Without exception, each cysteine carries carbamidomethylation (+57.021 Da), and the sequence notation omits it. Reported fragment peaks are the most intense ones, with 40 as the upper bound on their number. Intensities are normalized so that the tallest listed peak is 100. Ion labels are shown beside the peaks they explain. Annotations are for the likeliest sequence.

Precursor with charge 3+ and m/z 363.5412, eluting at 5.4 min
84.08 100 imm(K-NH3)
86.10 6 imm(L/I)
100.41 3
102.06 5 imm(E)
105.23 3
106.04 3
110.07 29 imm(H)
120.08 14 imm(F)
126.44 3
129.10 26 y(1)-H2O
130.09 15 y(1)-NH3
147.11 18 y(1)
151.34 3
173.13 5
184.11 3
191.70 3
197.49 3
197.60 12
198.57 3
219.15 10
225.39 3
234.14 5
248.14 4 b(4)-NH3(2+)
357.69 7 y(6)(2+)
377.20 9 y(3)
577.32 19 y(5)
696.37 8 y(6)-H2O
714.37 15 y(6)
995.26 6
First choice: KFVHSLTEK
Confidence in the match: firm
Chemical formula: C50H81N13O14
Monoisotopic mass: 1087.6026 Da
Share of listed intensity explained: 81%
Bond coverage: 4 of 8
From protein: Inositol polyphosphate-related phosphatase domain-containing protein (SMACR_02726, A0A8S8ZZU0)
Location: 758-766
Stretches of unproven order: K1-V3, S5-L6, T7-E8

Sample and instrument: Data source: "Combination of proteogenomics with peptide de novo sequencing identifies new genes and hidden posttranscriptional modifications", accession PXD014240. The sample was obtained from Sordaria macrospora. Conditions of this sample: strain: R19027 (wild type); genotype: wild type; genome: PRJNA391581; material: mycelium; time: 7 days; medium: BMM liquid medium; method: trypsin digestion, pH 8. Proteins were digested with trypsin.